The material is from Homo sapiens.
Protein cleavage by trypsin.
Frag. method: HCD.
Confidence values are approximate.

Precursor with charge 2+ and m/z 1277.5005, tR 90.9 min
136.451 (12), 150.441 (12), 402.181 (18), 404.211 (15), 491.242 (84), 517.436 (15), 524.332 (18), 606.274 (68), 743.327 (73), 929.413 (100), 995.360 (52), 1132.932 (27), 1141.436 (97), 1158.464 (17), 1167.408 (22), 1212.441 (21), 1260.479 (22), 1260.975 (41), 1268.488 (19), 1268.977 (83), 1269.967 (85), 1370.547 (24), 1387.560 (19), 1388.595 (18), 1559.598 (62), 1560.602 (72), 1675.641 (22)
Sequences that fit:
#1 LC[+57.0215]GAC[+57.0215]GNFDGDQTNDWHDSQEK - 0.90
Formula: C103H148N32O41S2
Calculated mass: 2552.9921 Da
Mass error: -2.2 ppm
Intensity explained: 76%
Order not shown by the fragments: L1-A4, C5-D9, G10-D11, Q12-T13, N14-D15, Q20-K22
Annotated peaks:
b4 402.18
y3 404.21
y4 491.24
y5 606.27
y6 743.33
y7 929.41
b9 995.36
y9-NH3 1141.44
y9 1158.46
b11 1167.41
y21-NH3²⁺ 1212.44
prec-H2O²⁺ 1268.49
prec-NH3²⁺ 1268.98
y11-NH3 1370.55
y11 1387.56
y13 1559.60
y13+i 1560.60